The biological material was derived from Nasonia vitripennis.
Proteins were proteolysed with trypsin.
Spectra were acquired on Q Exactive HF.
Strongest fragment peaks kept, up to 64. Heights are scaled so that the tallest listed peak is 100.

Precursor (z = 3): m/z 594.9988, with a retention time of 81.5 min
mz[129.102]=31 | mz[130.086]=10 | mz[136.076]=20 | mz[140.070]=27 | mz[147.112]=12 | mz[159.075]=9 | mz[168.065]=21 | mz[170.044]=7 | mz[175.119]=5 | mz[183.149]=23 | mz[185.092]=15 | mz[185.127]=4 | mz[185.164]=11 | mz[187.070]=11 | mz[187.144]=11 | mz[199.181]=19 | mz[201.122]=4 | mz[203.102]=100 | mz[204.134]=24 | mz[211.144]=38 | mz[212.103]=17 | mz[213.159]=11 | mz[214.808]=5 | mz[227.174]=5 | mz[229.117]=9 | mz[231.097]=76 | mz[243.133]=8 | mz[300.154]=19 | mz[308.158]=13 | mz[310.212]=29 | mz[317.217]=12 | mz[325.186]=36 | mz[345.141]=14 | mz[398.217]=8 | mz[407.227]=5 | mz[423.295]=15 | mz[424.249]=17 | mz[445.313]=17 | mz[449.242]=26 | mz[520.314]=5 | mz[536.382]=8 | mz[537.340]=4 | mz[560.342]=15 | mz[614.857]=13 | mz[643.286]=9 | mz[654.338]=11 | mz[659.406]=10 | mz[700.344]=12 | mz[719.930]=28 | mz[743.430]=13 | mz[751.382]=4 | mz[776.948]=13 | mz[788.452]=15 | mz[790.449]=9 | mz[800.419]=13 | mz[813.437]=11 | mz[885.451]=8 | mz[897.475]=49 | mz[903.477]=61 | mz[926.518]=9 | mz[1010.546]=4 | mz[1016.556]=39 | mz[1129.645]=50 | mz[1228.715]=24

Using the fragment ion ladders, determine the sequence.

Precursor neutral mass is 1781.975 Da (m/z 594.9988, charge state 3+).

y fragments, read from the C-terminus, starting with one water and one proton (19.018):
y1 147.112: +128.094 = K
y2 204.134: +57.022 = G
y3 317.217: +113.083 = L/I
y4 445.313: +128.096 = K
y5 560.342: +115.029 = D
y6 659.406: +99.064 = V
y7 788.452: +129.046 = E
y8 903.477: +115.025 = D
y9 1016.556: +113.079 = L/I
y10 1129.645: +113.089 = L/I
y11 1228.715: +99.070 = V
Interval from the last y ion to the full peptide (MH+): 554.27 = a gap, left open

Here is the b series, read from the N-terminus and starting from a proton (1.007):
b2 231.097: +230.090 = perhaps E + T, or M + V (order unknown)
b3 345.141: +114.044 = N
b? 654.338: +309.197 = a gap, left open

Between the cleavages of b 345.141 and y 1228.715, by the precursor mass: 210.13 = perhaps L/I + P (order unknown)

Combined: <gap 230.090>N<gap 210.13>VLLDEVDKLGK. These steps give only the mass of each gap. Each L may be isoleucine.

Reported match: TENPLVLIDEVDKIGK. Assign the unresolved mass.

230.090 = TE (calculated 230.090)
210.13 = PL (calculated 210.137)
The peptide's calculated mass is 1781.977 Da.

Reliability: 99%
Assigned peaks:
m/z 203.102: a2
m/z 231.097: b2
m/z 903.477: y8
m/z 1129.645: y10
m/z 1016.556: y9
m/z 211.144: int. PL
m/z 325.186: int. NPL
m/z 129.102: y1-H2O
m/z 310.212: int. PLV
m/z 719.930: y13 2+
m/z 204.134: y2
m/z 1228.715: y11
m/z 183.149: int. PL-CO
m/z 199.181: int. LI-CO
m/z 445.313: y4
m/z 212.103: int. NP
m/z 560.342: y5
m/z 788.452: y7
m/z 423.295: int. PLVL
m/z 345.141: b3
m/z 614.857: y11 2+
m/z 776.948: y14 2+
m/z 147.112: y1
m/z 317.217: y3
m/z 654.338: b6
m/z 185.164: int. LV-CO
m/z 213.159: int. LV
m/z 130.086: y1-NH3
m/z 659.406: y6
m/z 229.117: int. ID
m/z 536.382: int. PLVLI
m/z 227.174: int. LI
m/z 201.122: int. ID-CO